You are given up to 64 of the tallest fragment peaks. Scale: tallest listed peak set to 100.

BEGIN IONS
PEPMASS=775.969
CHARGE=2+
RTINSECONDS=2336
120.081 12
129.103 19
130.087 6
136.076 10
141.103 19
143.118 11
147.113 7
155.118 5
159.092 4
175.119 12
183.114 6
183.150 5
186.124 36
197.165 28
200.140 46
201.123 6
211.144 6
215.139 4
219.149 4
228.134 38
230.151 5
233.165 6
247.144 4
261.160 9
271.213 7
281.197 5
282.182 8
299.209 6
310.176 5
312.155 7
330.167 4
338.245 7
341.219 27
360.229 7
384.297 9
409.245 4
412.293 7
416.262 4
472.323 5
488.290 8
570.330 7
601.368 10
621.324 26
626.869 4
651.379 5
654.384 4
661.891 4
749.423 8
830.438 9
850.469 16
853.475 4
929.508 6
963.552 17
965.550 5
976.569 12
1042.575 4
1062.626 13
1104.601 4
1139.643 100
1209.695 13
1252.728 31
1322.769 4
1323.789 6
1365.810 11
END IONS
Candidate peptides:
1. [Carbamidomethyl]-KLLPLVNDEALIR, possible, 50%
2. K[Carbamidomethyl]LLPLVNDEALIR, possible, 40%
The doubt is over which residue is modified.
Neutral mass: 1549.923 Da
Ions assigned under the best match:
175.12 → y1
186.12 → b1
271.21 → a2
281.20 → b2-H2O
282.18 → b2-NH3
299.21 → b2
384.30 → a3
412.29 → b3
472.32 → y4
570.33 → y10++
601.37 → y5
626.87 → y11++
830.44 → y7
929.51 → y8
1139.64 → y10
1252.73 → y11
1365.81 → y12

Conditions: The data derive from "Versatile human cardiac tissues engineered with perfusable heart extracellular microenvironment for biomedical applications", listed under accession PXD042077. Taxonomy: Sus scrofa domesticus. Recorded for this sample: material: decellularized heart extracellular matrix hydrogel. Peptides were generated by digestion with trypsin. MS instrument: Q Exactive HF | fragmentation: HCD.